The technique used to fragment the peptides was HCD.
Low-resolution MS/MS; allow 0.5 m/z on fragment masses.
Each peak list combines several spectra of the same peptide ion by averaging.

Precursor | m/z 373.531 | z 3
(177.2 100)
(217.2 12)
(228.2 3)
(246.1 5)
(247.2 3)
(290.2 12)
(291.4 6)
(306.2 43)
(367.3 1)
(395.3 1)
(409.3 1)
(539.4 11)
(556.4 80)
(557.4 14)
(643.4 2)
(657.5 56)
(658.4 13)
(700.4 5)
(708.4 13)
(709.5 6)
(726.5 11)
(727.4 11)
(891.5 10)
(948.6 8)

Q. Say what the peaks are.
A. 306.2 is y2 +MR; 556.4 is y4 +HL; 657.5 is y5 +T; 891.5 is y7 +FS; 948.6 is y8 +G; 228.2 is b3 +VAG; 700.4 is b7; 539.4 is y4-NH3; 726.5 is y6-H2O; 727.4 is y6-NH3; 557.4 is y4+i; 658.4 is y5+i

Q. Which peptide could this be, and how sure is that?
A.
1) VAGFSTHLMR [confident]